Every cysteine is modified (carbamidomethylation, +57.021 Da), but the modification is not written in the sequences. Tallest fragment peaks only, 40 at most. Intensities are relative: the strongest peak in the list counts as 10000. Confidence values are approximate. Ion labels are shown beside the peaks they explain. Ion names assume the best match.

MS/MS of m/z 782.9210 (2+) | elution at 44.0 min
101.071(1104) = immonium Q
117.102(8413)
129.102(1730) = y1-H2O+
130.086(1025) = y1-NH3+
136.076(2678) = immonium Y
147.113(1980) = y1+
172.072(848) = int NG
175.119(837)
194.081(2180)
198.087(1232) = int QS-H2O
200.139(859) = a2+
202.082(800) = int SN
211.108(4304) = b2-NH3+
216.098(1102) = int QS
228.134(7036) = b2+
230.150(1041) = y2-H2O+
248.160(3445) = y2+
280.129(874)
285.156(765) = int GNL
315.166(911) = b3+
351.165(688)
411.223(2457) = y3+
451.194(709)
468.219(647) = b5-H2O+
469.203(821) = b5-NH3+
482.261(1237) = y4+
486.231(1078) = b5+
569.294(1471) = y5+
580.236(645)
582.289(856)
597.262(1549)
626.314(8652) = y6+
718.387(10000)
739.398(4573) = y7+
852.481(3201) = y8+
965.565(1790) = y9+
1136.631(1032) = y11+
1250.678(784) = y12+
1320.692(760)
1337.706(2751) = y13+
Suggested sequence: VQSNGNLLIGSAYTK
ID confidence: firm, 99%
Formula: C68H113N19O23
Mass error: +1.1 ppm
Matched intensity: 69%
Backbone bonds with an ion: 13 of 14
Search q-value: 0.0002
Protein: Transcriptional regulator AbrB (Synpcc7942_1969, Q31LS0)
Location: 78-92
Organism: Synechococcus elongatus
Measured neutral mass: 1563.827 Da
Order taken from the database: V1-Q2

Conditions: The origin of the sample is Synechococcus elongatus PCC 7942 = FACHB-805. Experimental condition: strain: PCC 7942; material: isolated thylakoid membranes; genotype: wild type; medium: BG11; treatment: growth light (40 µmol photons m-2 s-1); time: 14 days. Protease: trypsin. What were the spectra measured on? Q Exactive.